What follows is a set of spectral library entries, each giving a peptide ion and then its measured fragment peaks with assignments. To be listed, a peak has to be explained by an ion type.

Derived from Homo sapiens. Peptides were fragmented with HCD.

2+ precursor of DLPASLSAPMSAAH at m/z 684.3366
110.072,29 H immonium
141.102,43 int. PA-CO
156.077,51 y(1)
169.097,71 int. PA
201.123,42 a(2)
227.114,8 y(2)
229.118,15 b(2)
238.119,19 int. PAS-H2O
256.129,44 int. PAS
298.151,7 y(3)
326.171,7 b(3)
369.213,16 a(4)
385.182,7 y(4)
397.208,5 b(4)
456.245,7 int. PASLS
458.207,7 int. PMSAA
466.229,16 b(5)-H2O
527.282,6 int. PASLSA
570.280,19 y(12)++
579.314,7 b(6)-H2O
613.276,100 y(6)
753.331,6 y(8)-H2O
771.345,70 y(8)
884.428,24 y(9)
971.463,71 y(10)
1042.497,18 y(11)
1139.550,7 y(12)
Probability: 0.99

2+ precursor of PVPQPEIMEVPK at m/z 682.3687
101.072,1 Q immonium
102.056,4 E immonium
129.102,6 y(1)-H2O
147.113,3 y(1)
169.134,38 a(2)
197.129,18 b(2)
198.123,16 int. PQ-CO
226.119,81 int. PQ
226.156,6 y(2)-H2O
227.104,2 int. PE
244.166,26 y(2)
340.186,7 int. PEI
343.235,5 y(3)
422.242,1 b(4)
452.214,1 int. PQPE
471.229,1 int. PEIM
471.753,9 y(8)++
526.774,7 y(9)-H2O++
565.300,4 int. PQPEI
575.797,5 y(10)-NH3++
584.310,24 y(10)++
600.270,13 int. PEIME
603.317,3 y(5)
633.845,1 y(11)++
696.341,1 int. PQPEIM
699.340,25 int. PEIMEV
716.400,4 y(6)
744.397,1 b(7)-NH3
845.439,2 y(7)
942.497,100 y(8)
1053.525,2 y(9)-NH3
1167.609,24 y(10)
Probability: 0.99

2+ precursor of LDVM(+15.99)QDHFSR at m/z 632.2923
110.072,53 H immonium
120.081,12 F immonium
175.119,47 y(1)
201.124,28 a(2)
229.118,78 b(2)
262.151,50 y(2)
328.187,29 b(3)
409.219,44 y(3)
436.704,27 y(7)-CH4SO++
468.703,57 y(7)++
486.238,75 y(8)-CH4SO++
509.234,11 y(8)-H2O++
518.238,84 y(8)++
543.752,25 y(9)-CH4SO++
546.279,81 y(4)
575.751,26 y(9)++
600.294,100 p-CH4SO++
623.780,8 p-NH3++
661.307,47 y(5)
772.342,14 y(6)-NH3
789.364,80 y(6)
855.369,14 b(7)
872.400,71 y(7)-CH4SO
936.400,38 y(7)
971.471,12 y(8)-CH4SO
1035.473,9 y(8)
1150.497,12 y(9)
Probability: 0.99